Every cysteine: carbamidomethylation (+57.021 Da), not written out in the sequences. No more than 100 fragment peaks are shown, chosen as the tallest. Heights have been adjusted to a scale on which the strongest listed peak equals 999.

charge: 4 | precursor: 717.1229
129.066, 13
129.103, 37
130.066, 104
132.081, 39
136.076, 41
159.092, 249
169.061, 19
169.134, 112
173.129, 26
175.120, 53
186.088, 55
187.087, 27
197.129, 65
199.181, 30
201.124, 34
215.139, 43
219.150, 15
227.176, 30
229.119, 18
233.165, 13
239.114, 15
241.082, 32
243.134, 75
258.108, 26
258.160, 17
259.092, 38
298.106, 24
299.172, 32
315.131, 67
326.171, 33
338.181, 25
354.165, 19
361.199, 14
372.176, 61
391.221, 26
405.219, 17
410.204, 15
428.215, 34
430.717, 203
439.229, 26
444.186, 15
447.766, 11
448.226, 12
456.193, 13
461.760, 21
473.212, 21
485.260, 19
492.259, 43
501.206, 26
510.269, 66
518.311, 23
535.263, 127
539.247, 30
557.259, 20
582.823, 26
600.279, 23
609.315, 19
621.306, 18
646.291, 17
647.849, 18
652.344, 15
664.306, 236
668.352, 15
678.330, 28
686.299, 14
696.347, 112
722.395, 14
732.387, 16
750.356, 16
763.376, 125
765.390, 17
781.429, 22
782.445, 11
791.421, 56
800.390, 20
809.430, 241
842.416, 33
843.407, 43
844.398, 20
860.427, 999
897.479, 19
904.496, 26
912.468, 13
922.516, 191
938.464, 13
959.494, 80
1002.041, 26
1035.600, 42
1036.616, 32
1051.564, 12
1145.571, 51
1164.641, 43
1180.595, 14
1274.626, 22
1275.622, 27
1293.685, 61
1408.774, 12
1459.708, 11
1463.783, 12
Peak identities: 175.120 = y1 +R | 361.199 = y2 +W | 448.226 = y3 +S | 535.263 = y4 +S | 664.306 = y5 +E | 763.376 = y6 +V | 860.427 = y7 +P | 430.717 = y7++ | 959.494 = y8 +V | 1145.571 = y9 +W | 1274.626 = y10 +E | 1459.708 = y12 +GQ | 201.124 = b2 +SI | 338.181 = b3 +H | 439.229 = b4 +T | 510.269 = b5 +A | 696.347 = b6 +W | 809.430 = b7 +L | 405.219 = b7++ | 922.516 = b8 +I | 461.760 = b8++ | 1035.600 = b9 +L | 518.311 = b9++ | 1164.641 = b10 +E | 582.823 = b10++ | 1293.685 = b11 +E | 1463.783 = b13 +LG | 646.291 = y5-H2O | 842.416 = y7-H2O | 843.407 = y7-NH3 | 492.259 = b5-H2O | 678.330 = b6-H2O | 791.421 = b7-H2O | 904.496 = b8-H2O | 173.129 = a2 | 668.352 = a6 | 169.134 = int VP-CO | 186.088 = int GQ | 197.129 = int VP | 199.181 = int LI-CO | 215.139 = int LE-CO | 227.176 = int LI | 229.119 = int VE | 239.114 = int HT | 241.082 = int EE-H2O | 243.134 = int LE | 258.108 = int QE | 259.092 = int EE | 299.172 = int LGQ | 315.131 = int GQE | 326.171 = int PVE | 354.165 = int LEE-H2O | 372.176 = int LEE | 428.215 = int ELGQ | 444.186 = int QEW | 485.260 = int ILEE | 501.206 = int GQEW | 159.092 = W immonium | 1275.622 = y10 iso1
Hits:
- SIHTAWLILEELGQEWVPVESSWR: 99%
Calculated monoisotopic mass: 2864.4497 Da; Error: +4.5 ppm; Matched intensity: 83%; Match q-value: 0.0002; Order not fixed by the main ion series: S1-I2

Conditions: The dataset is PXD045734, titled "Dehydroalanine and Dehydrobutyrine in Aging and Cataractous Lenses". This one is from Homo sapiens. Experimental condition: material: lens fiber cells; extract: urea-soluble fraction. Digestion: trypsin. Tandem mass spectra were obtained on Q Exactive by means of HCD fragmentation.